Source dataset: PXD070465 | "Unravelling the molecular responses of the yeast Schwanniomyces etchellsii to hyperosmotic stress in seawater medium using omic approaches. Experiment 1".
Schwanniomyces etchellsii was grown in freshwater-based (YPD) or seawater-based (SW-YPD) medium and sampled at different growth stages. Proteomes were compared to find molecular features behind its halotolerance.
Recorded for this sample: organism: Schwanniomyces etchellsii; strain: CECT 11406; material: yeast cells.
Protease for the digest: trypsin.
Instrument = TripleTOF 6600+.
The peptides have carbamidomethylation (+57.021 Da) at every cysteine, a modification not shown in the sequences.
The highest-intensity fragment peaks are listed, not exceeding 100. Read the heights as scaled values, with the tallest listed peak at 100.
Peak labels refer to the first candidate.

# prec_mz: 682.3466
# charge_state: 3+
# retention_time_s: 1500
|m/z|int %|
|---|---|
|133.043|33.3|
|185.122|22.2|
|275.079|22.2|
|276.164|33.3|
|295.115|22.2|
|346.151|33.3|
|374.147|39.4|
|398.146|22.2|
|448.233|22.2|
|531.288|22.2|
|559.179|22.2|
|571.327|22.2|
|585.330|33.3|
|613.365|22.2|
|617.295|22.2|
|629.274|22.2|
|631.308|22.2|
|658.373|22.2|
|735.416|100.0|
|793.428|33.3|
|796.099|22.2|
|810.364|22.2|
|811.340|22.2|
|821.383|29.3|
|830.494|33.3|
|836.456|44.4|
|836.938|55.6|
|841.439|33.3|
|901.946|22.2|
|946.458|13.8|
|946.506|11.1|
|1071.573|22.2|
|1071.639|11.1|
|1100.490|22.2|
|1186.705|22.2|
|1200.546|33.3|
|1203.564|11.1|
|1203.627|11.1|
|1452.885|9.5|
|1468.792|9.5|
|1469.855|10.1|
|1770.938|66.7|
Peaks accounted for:
y7+: 830.494
y10+: 1186.705
y13++: 735.416
y16+: 1770.938
b2+: 275.079
b3+: 374.147
b5-NH3+: 559.179
a1+: 133.043
a3+: 346.151
Potential peptides:
* CNVSDPADVEKTVLQIEK 90%
Theoretical neutral mass: 2044.0147 Da
Precursor mass error: +1.6 ppm
Intensity explained: 33%
Bond coverage: 5 of 17
Precursor neutral mass: 2044.018 Da